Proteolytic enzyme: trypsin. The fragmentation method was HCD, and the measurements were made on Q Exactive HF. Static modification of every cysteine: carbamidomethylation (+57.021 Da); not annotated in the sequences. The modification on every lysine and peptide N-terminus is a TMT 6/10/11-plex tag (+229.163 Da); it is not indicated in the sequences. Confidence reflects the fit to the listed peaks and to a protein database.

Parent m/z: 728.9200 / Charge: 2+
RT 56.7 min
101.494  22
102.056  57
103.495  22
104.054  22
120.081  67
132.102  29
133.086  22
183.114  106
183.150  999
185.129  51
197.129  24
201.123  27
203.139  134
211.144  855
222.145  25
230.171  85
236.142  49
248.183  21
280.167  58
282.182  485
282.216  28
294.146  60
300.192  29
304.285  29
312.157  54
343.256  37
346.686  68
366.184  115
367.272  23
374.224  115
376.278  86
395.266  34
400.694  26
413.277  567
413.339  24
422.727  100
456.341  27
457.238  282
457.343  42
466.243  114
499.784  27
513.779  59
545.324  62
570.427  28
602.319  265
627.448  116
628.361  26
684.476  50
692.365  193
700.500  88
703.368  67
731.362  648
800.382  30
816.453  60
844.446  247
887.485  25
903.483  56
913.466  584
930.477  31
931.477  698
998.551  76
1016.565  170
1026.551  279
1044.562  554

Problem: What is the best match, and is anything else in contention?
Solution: GSPMEISLPIAL
ID confidence: very strong

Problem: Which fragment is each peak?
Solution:
  102.056 imm E
  104.054 imm M
  132.102 y1
  183.114 IS-H2O internal
  183.150 LP-CO internal
  185.129 y2-H2O
  201.123 IS internal
  203.139 y2
  211.144 LP internal
  230.171 intact tag
  282.182 PIA internal
  374.224 b2
  395.266 y4-H2O
  413.277 y4
  602.319 b4
  703.368 a5
  731.362 b5
  816.453 a6
  844.446 b6
  903.483 a7
  913.466 b7-H2O
  931.477 b7
  1016.565 a8
  1026.551 b8-H2O
  1044.562 b8